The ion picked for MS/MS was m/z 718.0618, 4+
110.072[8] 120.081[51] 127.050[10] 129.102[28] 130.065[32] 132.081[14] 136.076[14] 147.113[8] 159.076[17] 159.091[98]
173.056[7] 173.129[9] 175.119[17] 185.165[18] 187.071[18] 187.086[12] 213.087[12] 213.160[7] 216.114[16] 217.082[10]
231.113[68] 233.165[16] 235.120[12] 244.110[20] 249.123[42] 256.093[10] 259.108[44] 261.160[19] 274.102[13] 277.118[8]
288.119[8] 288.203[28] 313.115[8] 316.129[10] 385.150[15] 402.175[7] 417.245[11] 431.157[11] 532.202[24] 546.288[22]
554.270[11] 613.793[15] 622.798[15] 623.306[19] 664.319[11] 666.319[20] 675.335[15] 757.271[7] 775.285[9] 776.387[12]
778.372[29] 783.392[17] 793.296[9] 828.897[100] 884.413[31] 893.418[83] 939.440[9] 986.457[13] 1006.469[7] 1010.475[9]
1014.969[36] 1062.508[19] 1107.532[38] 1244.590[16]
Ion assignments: 110.07: imm H; 120.08: imm F; 136.08: imm Y; 159.08: TG internal; 159.09: imm W; 173.06: GD internal; 175.12: y1; 216.11: GW-CO internal; 217.08: DT internal; 235.12: HP internal; 244.11: GW internal; 249.12: a2; 256.09: GDT-H2O internal; 259.11: b2-H2O; 274.10: GDT internal; 277.12: b2; 288.20: y2; 316.13: b3-H2O; 417.25: y3; 431.16: b4-H2O; 532.20: b5-H2O; 546.29: y4; 554.27: y9++; 613.79: y10-H2O++; 622.80: y10++; 675.34: y5; 775.29: b7-H2O; 793.30: b7; 939.44: y7; 1010.48: y8; 1107.53: y9; 1244.59: y10
Best candidate: EFGDTGE[Carbamidomethyl]GWETVEMHPAYTEEELR - speculative; EFGDTGEGWETVEM[Carbamidomethyl]HPAYTEEELR - speculative; EFGDTGEGWE[Carbamidomethyl]TVEMHPAYTEEELR - speculative; EFGDTGEGWETVE[Carbamidomethyl]MHPAYTEEELR - speculative

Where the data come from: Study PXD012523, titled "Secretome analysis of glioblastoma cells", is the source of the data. The biological material was derived from Homo sapiens. Sample details: strain: LN308 glioblastoma cell line; material: conditioned medium (secretome); medium: serum-free DMEM; extract: ethanol-precipitated proteins, tryptic digest. Protease for the digest: trypsin. Instrument used: Q Exactive. Fragmentation used: HCD.